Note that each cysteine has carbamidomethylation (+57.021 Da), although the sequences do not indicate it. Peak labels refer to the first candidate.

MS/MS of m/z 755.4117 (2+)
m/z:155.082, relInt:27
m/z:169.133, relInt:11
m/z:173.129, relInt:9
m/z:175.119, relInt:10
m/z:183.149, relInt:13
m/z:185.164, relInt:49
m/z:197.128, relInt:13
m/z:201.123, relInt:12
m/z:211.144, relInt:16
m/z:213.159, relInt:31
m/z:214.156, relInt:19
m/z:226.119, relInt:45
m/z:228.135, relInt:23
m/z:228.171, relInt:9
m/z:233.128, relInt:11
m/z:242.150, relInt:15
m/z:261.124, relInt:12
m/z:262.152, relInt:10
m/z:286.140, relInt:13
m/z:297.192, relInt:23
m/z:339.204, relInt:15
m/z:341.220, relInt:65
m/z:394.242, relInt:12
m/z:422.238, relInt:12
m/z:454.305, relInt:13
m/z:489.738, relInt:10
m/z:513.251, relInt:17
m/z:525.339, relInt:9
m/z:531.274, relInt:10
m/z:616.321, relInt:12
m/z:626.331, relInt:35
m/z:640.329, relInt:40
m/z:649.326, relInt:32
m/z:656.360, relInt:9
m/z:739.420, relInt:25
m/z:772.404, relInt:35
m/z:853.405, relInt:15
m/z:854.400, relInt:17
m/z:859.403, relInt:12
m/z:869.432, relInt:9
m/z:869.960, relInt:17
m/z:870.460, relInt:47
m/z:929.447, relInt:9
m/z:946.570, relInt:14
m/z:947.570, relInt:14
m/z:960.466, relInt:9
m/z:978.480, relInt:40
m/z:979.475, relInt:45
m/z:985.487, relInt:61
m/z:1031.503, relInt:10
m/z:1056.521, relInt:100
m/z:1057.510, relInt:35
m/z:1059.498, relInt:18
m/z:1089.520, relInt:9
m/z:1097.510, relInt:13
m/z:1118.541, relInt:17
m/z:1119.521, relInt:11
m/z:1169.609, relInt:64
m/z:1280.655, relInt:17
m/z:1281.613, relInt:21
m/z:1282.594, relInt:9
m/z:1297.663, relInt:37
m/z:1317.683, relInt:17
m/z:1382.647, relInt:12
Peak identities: 175.12 -> y(1)+ +R | 262.15 -> y(2)+ +S | 513.25 -> y(4)+ +NH | 626.33 -> y(5)+ +L | 739.42 -> y(6)+ +L | 870.46 -> y(7)+ +M | 985.49 -> y(8)+ +D | 1056.52 -> y(9)+ +A | 1169.61 -> y(10)+ +L | 1297.66 -> y(11)+ +Q | 213.16 -> b(2)+ +LV | 341.22 -> b(3)+ +Q | 454.31 -> b(4)+ +L | 525.34 -> b(5)+ +A | 1280.66 -> y(11)-NH3+ | 640.33 -> y(11)-H2O++ | 616.32 -> b(11)-NH3++ | 1317.68 -> b(12)-H2O+ | 185.16 -> a(2)+ | 214.16 -> internal QL-CO | 228.14 -> internal VQ | 242.15 -> internal QL
Putative IDs: {"LVQLADMLLNHSR": 0.99}
Elemental formula: C65H112N20O19S
Calculated monoisotopic mass: 1508.8133 Da
Share of listed intensity explained: 50%
Neutral mass: 1508.809 Da
Order not shown by the fragments: L1-V2, N10-H11
Likely also present: GPAVGIDLGTTYSCVGVFQHGK, 3+, precursor 755.04. Ions: 155.08 -> b(2)+ | 226.12 -> b(3)+ | 772.40 -> y(7)+ | 1031.50 -> y(9)+ | 1118.54 -> y(10)+ | 1382.65 -> y(12)+

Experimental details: Organism of origin: Cricetulus griseus. Sample details: strain: CHO-K1 (monoclonal antibody producing); material: cells; medium: SFM-II; treatment: temperature shift to 31 °C. Cleavage enzyme: trypsin. MS instrument: Orbitrap Eclipse | fragmentation: HCD.